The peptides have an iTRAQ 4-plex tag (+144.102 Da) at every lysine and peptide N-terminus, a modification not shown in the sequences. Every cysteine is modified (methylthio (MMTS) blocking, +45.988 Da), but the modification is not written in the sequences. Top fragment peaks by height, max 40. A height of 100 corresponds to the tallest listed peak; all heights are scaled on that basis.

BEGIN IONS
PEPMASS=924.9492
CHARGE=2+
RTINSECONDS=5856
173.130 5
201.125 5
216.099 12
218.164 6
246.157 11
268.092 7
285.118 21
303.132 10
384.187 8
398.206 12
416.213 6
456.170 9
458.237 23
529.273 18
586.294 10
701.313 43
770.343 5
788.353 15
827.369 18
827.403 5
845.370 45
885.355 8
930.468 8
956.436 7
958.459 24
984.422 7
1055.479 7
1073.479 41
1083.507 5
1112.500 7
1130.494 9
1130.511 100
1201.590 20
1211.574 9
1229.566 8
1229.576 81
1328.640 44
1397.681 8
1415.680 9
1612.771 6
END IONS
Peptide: TPDAGDSGLDGVVSQSLS - 99%
Theoretical neutral mass: 1847.8871 Da | Share of listed intensity explained: 86% | Measured neutral mass: 1847.884 Da
Identified fragments:
246.157 b1
458.237 b3
529.273 b4
586.294 b5
701.313 b6
788.353 b7
845.370 b8
958.459 b9
1073.479 b10
1130.511 b11
1229.576 b12
1328.640 b13
1415.680 b14
201.125 y2-H2O
416.213 y4-H2O
770.343 b7-H2O
827.369 b8-H2O
1055.479 b10-H2O
1112.500 b11-H2O
1211.574 b12-H2O
1397.681 b14-H2O
1612.771 b16-H2O
218.164 a1
930.468 a9
216.099 internal SQ
285.118 internal SQS-H2O
303.132 internal SQS
456.170 internal PDAGD

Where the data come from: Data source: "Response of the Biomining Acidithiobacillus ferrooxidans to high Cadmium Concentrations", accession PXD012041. Material from Acidithiobacillus ferrooxidans ATCC 53993 was analysed. Experimental condition: strain: ATCC 53993; material: cells; itraq mix: control (114), adapted to 100 mM CdSO4 (115), 60 min shock in 75 mM CdSO4 (116). The digestion used trypsin. For these measurements the instrument was TripleTOF 5600.